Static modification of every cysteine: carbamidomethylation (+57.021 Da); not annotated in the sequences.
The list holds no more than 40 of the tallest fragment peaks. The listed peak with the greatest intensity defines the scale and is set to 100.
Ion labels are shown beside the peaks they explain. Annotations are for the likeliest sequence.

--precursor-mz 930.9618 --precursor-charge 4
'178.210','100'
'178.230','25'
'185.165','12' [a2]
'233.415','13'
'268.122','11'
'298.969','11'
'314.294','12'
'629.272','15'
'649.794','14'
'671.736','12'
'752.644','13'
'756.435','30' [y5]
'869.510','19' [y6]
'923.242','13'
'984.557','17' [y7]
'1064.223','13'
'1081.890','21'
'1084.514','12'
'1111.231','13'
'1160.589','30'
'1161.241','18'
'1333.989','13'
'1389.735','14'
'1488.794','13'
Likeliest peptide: VLDEDSDGISPEEHLLSGITDLCLQDLPLK(+114.04)ER
Certainty: 60%
Measured neutral mass: 3719.818 Da

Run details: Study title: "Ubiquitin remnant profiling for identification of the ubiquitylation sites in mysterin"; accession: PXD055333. The sample is from Homo sapiens. Conditions of this sample: strain: HEK293T; material: cells; genotype: mysterin wild type overexpression; extract: K-ε-GG ubiquitin remnant peptide enrichment. Proteolytic enzyme: trypsin. How were the spectra acquired? On Orbitrap Fusion Lumos, using HCD.